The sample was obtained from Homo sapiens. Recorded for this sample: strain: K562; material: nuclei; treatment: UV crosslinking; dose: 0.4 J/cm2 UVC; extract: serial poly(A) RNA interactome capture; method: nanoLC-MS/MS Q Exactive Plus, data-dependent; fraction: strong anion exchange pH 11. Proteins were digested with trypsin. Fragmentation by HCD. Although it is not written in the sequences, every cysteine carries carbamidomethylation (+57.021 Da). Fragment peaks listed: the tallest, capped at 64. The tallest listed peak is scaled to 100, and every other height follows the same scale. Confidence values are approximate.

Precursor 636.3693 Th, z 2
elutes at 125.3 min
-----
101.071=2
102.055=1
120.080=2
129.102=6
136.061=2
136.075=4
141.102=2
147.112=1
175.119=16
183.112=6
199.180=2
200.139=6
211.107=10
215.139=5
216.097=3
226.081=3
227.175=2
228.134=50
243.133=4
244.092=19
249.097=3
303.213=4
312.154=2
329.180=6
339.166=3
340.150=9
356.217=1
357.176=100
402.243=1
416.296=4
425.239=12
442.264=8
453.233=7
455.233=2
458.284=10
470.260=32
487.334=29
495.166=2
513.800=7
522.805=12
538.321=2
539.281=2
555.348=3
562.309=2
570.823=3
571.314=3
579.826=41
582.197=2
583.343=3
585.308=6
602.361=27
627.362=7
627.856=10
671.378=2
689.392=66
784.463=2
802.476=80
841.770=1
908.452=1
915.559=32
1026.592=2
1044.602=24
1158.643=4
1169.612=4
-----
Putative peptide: INEILSN(+0.98)ALKR (very strong)
Modified residues: deamidation on N7; Molecular formula: C55H98N16O18; Calculated monoisotopic mass: 1270.7245 Da; Error: -0.4 ppm; Bond coverage: 10 of 10; From protein: Heterogeneous nuclear ribonucleoprotein M (HNRNPM, P52272); Location: 372-382; Taxon: Homo sapiens
Peak identities:
  175.119 y1+
  303.213 y2+
  416.296 y3+
  487.334 y4+
  602.361 y5+
  689.392 y6+
  802.476 y7+
  915.559 y8+
  458.284 y8++
  1044.602 y9+
  522.805 y9++
  1158.643 y10+
  579.826 y10++
  228.134 b2+
  357.176 b3+
  470.260 b4+
  583.343 b5+
  671.378 y6-H2O+
  784.463 y7-H2O+
  1026.592 y9-H2O+
  513.800 y9-H2O++
  570.823 y10-H2O++
  571.314 y10-NH3++
  211.107 b2-NH3+
  339.166 b3-H2O+
  340.150 b3-NH3+
  453.233 b4-NH3+
  200.139 a2+
  329.180 a3+
  442.264 a4+
  555.348 a5+
  627.362 precursor-H2O++
  627.856 precursor-NH3++
  199.180 internal IL-CO
  215.139 internal EI-CO
  216.097 internal NE-CO
  226.081 internal NE-H2O
  227.175 internal IL
  243.133 internal EI
  244.092 internal NE
  356.217 internal EIL
  102.055 immonium E